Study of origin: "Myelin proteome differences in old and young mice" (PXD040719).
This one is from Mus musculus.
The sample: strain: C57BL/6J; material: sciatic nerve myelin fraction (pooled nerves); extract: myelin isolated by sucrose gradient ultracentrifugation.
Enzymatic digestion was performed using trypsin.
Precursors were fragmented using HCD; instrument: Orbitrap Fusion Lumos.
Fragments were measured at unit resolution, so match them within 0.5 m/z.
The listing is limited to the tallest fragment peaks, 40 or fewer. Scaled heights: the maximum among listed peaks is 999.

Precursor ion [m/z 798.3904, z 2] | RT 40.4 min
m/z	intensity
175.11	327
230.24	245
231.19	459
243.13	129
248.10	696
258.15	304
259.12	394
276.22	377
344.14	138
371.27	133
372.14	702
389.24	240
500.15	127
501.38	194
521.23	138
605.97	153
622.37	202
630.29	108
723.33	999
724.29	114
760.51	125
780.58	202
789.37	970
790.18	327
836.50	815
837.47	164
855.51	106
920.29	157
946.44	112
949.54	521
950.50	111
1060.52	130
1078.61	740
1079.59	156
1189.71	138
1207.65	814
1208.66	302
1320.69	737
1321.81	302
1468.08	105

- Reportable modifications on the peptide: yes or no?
  No, none.

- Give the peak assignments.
  175.11 -> y1, 248.10 -> a2, 258.15 -> b2-H2O, 259.12 -> b2-NH3, 276.22 -> b2, 371.27 -> b3-H2O, 389.24 -> b3, 501.38 -> b4-NH3, 521.23 -> y4, 622.37 -> y5, 630.29 -> b5-NH3, 723.33 -> y6, 724.29 -> y6 M+1, 760.51 -> b6, 789.37 -> precursor-H2O 2+, 836.50 -> y7, 837.47 -> y7 M+1, 855.51 -> b7-H2O, 949.54 -> y8, 950.50 -> y8 M+1, 1060.52 -> y9-H2O, 1078.61 -> y9, 1079.59 -> y9 M+1, 1189.71 -> y10-H2O, 1207.65 -> y10, 1208.66 -> y10 M+1, 1320.69 -> y11, 1321.81 -> y11 M+1

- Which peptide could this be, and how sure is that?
    QFLEELLTTQCDR 0.99